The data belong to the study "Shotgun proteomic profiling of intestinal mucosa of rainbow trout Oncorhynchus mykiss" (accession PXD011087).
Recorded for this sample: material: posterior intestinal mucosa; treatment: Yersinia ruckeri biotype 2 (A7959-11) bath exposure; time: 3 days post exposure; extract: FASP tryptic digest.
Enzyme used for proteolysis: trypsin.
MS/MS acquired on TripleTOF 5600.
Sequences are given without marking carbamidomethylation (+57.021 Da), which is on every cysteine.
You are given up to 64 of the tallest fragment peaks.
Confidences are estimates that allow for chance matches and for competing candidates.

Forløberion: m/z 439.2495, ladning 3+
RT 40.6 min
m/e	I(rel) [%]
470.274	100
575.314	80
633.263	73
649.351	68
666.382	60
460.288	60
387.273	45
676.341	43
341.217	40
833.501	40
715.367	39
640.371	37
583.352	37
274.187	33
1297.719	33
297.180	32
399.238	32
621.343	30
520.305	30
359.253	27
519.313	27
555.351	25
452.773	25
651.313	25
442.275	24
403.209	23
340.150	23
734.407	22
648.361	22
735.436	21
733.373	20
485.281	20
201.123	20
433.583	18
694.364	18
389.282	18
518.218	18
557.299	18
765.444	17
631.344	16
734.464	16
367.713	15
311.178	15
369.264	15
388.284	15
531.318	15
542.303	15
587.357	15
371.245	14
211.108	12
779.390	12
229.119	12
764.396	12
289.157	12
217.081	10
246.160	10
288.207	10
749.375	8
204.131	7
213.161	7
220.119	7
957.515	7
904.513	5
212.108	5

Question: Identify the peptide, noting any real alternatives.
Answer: RLEALGTDTLAR (99%)

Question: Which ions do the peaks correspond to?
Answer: 246.160 y2; 460.288 y4; 575.314 y5; 733.373 y7; 399.238 b3; 470.274 b4; 583.352 b5; 640.371 b6; 957.515 b9; 442.275 y4-18; 557.299 y5-18; 715.367 y7-18; 371.245 a3

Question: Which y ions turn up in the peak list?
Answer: y2, y4, y5 and y7.

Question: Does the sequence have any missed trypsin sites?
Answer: The chain stayed uncut after R1, which makes 1.

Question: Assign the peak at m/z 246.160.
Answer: m/z 246.160 represents y2, namely the last 2 residues (AR), charge 1+.